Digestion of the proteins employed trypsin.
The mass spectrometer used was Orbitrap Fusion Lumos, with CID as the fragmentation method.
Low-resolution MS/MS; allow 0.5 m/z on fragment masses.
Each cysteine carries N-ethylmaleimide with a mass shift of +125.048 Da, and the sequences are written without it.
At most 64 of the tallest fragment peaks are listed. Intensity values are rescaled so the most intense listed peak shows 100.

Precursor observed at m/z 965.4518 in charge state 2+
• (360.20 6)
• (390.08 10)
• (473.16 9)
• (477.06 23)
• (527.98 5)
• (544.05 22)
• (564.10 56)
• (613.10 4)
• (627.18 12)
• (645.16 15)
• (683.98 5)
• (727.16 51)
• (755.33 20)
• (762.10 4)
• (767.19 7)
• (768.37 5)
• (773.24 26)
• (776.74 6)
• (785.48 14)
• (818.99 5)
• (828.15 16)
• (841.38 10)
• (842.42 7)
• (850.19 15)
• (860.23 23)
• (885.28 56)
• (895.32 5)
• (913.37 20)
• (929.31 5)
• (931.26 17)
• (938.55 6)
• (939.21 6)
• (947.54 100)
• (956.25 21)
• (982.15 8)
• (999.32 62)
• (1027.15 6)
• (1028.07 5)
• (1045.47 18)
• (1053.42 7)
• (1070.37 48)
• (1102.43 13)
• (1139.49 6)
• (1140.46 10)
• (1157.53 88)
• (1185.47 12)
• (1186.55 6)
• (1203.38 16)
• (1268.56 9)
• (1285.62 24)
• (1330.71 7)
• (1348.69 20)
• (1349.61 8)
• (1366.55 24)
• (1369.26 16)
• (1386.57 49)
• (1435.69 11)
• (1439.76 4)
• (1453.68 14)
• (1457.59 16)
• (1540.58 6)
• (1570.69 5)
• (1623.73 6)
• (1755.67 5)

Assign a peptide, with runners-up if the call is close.
1) MVELATQSANGTYSSTNR: 99%

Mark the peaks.
1157.53 y11, 999.32 y9, 564.10 y5, 885.28 y8, 727.16 y6, 1386.57 y13, 1070.37 y10, 773.24 b7, 1285.62 y12, 1366.55 b13, 860.23 b8, 477.06 y4, 544.05 b5, 956.25 precursor-H2O 2+, 755.33 b7-H2O, 913.37 b9-H2O, 1045.47 b10, 931.26 b9, 828.15 y7, 1203.38 b12, 1457.59 y14, 645.16 b6, 850.19 y16 2+, 1453.68 b14, 1102.43 b11, 1185.47 b12-H2O, 627.18 b6-H2O, 1435.69 b14-H2O, 390.08 y3, 1140.46 y11-NH3, 841.38 y16-H2O 2+, 473.16 b4, 1268.56 y12-NH3, 982.15 y9-NH3, 1053.42 y10-NH3, 776.74 y15-H2O 2+, 360.20 b3, 1623.73 b16-H2O, 1139.49 y11-H2O, 1027.15 b10-H2O, 1186.55 b12-H2O isotope, 1540.58 b15, 1755.67 b17, 1570.69 y15

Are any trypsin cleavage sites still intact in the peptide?
Missed sites: 0.